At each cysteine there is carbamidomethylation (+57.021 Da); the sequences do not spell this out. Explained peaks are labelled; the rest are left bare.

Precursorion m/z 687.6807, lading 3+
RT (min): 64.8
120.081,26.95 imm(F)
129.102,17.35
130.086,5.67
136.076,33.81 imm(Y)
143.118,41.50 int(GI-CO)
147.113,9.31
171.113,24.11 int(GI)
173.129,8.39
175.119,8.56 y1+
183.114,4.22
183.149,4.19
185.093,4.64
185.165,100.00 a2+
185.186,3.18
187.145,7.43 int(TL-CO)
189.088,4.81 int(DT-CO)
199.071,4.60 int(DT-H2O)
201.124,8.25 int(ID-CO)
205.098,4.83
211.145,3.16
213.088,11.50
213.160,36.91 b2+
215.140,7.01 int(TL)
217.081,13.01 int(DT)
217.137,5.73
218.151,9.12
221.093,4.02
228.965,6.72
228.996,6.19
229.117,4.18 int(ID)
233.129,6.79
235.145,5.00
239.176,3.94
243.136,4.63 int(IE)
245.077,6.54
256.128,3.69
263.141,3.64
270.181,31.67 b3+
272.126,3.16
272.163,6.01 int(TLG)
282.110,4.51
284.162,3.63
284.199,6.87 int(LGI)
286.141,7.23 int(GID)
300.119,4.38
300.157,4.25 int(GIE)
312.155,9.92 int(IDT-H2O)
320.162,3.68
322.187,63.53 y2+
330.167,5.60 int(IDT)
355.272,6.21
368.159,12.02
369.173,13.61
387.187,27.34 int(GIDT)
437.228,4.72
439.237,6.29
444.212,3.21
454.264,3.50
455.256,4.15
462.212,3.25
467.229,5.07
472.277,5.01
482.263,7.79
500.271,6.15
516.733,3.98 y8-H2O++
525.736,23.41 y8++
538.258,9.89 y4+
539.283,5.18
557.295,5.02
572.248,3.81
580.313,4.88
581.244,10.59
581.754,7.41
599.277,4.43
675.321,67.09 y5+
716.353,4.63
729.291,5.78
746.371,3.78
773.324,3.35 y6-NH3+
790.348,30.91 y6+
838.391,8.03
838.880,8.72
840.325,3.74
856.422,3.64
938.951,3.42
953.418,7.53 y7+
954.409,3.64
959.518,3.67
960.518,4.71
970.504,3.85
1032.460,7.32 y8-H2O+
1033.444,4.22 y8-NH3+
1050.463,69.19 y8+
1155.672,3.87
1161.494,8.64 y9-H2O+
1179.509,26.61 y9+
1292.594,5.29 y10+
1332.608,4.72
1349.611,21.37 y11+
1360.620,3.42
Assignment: LVGIDTLGIEPYDHTDFR, 99%
PTMs: none
Chemical formula: C93H141N23O30
Error: -0.6 ppm
Share of listed intensity explained: 69%
Bonds covered: 12 of 17
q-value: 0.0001
Observed mass: 2060.020 Da
Residues whose order the peaks leave open: L1-V2, I4-L7, T15-D16

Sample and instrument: Sample conditions: organism: Metallosphaera javensis; material: whole cells; treatment: none (host monoculture). The proteins were cleaved with trypsin. Spectra were recorded on Orbitrap Exploris 480 using HCD fragmentation.